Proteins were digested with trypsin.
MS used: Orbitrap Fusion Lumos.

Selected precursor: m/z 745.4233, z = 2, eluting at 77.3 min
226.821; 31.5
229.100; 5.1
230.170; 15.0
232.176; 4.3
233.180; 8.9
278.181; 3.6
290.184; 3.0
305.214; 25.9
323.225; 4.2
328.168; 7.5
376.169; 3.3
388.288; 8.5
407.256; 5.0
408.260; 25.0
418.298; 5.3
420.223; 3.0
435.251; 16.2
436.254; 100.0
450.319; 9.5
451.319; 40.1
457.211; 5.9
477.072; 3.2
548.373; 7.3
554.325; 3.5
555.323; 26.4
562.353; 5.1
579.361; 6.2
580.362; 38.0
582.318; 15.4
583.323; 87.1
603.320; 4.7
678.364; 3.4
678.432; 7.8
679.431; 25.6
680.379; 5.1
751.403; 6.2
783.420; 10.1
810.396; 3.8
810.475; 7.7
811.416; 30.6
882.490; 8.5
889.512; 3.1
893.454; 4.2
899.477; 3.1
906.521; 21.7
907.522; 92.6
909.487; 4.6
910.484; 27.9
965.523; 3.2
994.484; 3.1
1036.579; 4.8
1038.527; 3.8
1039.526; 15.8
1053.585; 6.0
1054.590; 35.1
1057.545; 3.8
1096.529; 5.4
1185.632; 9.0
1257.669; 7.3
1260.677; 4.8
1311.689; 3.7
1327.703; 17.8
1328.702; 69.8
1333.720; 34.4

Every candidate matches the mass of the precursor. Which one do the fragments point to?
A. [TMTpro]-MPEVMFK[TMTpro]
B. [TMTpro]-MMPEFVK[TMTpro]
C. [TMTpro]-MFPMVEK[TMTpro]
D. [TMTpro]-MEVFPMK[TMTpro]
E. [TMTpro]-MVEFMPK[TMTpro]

C
Number of matched b and y ions: 4 for A, 4 for B, 12 for C, 4 for D and 5 for E.

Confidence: high, 99%
Fragment matches: 229.100 internal-PM, 305.214 whole tag, 328.168 internal-PMV, 376.169 internal-FPM, 408.260 a1, 436.254 b1, 451.319 y1, 457.211 internal-PMVE, 555.323 a2, 562.353 y2-18, 580.362 y2, 583.323 b2, 679.431 y3, 680.379 b3, 783.420 a4, 810.475 y4, 811.416 b4, 882.490 a5, 889.512 y5-18, 907.522 y5, 910.484 b5, 1036.579 y6-18, 1039.526 b6, 1054.590 y6